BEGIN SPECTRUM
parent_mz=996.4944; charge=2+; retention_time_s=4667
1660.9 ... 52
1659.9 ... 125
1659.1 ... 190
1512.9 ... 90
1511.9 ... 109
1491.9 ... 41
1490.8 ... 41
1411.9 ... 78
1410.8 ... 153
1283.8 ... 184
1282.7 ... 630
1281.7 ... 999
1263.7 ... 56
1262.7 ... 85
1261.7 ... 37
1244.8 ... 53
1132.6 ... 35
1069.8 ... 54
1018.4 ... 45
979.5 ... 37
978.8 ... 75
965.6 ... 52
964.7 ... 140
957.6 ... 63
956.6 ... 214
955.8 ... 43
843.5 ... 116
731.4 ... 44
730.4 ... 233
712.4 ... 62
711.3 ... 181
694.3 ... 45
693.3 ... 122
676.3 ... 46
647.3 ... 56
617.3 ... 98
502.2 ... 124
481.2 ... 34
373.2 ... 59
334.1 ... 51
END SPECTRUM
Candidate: WM(ox)FTEPDILILDEPTR (confidence 98%)
Modified residues: oxidation on M2
Chemical formula: C91H138N20O28S
Precursor mass error: +1.6 ppm
Bonds covered: 11 of 15
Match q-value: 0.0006
Peak annotations: 334.1 is b2; 373.2 is y3; 481.2 is b3; 502.2 is y4; 617.3 is y5; 693.3 is b5-H2O; 711.3 is b5; 730.4 is y6; 731.4 is y6 M+1; 843.5 is y7; 956.6 is y8; 957.6 is y8 M+1; 1018.4 is b8-H2O; 1069.8 is y9; 1132.6 is b9-NH3; 1262.7 is b10; 1281.7 is y11; 1282.7 is y11 M+1; 1410.8 is y12; 1411.9 is y12 M+1; 1490.8 is b12; 1491.9 is b12 M+1; 1511.9 is y13; 1512.9 is y13 M+1; 1659.1 is y14; 1659.9 is y14 M+1

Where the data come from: Peptides were generated by digestion with trypsin. Fragmentation was done with CID. Fragments were measured at unit resolution, so match them within 0.5 m/z.